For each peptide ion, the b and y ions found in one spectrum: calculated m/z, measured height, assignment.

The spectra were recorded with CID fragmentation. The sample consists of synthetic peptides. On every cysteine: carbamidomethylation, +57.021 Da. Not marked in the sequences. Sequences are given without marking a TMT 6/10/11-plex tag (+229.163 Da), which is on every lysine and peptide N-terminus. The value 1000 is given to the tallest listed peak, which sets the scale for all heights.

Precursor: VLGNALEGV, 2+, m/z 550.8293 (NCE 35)
797.51 <1000> "b6"
926.55 <800> "b7"
684.42 <600> "b5"
304.15 <320> "y3"
442.32 <240> "b2"
983.57 <240> "b8"
175.11 <160> "y2"
329.24 <160> "b1"
417.23 <160> "y4"
772.42 <120> "y8"
488.27 <80> "y5"
613.39 <80> "b4"
499.34 <40> "b3"
659.34 <40> "y7"

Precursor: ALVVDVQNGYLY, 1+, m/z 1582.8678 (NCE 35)
1401.79 <1000> "b11"
1288.71 <890> "b10"
727.46 <540> "b5"
826.52 <290> "b6"
954.58 <270> "b7"
1068.63 <240> "b8"
1125.65 <230> "b9"
612.43 <130> "b4"
513.36 <110> "b3"
971.45 <20> "y8"
1070.52 <10> "y9"

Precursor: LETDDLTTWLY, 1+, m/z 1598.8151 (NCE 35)
1417.74 <1000> "b10"
803.40 <400> "b5"
1304.66 <360> "b9"
1017.53 <270> "b7"
1118.58 <250> "b8"
916.48 <190> "b6"
688.37 <140> "b4"
472.30 <20> "b2"
573.34 <20> "b3"
1127.53 <10> "y9"
1256.57 <10> "y10"

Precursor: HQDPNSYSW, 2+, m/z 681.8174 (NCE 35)
579.77 <1000> "b8++"
610.31 <737> "b3"
455.19 <364> "y3"
1071.51 <313> "b7"
753.32 <293> "y6"
411.21 <232> "b5++"
908.44 <202> "b6"
292.13 <192> "y2"
536.26 <182> "b7++"
821.41 <162> "b5"
495.29 <131> "b2"
367.23 <81> "b1"
868.35 <51> "y7"
1158.54 <51> "b8"
205.10 <40> "y1"
542.22 <40> "y4"
656.27 <40> "y5"
996.41 <30> "y8"
707.37 <20> "b4"
354.19 <10> "b4++"

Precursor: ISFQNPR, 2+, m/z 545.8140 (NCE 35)
819.46 <1000> "b5"
748.37 <980> "y6"
705.41 <480> "b4"
343.25 <420> "b1"
514.27 <300> "y4"
272.17 <250> "y2"
430.29 <220> "b2"
577.35 <170> "b3"
661.34 <160> "y5"
916.51 <100> "b6"
175.12 <80> "y1"
386.21 <70> "y3"
331.17 <10> "y5++"
374.69 <10> "y6++"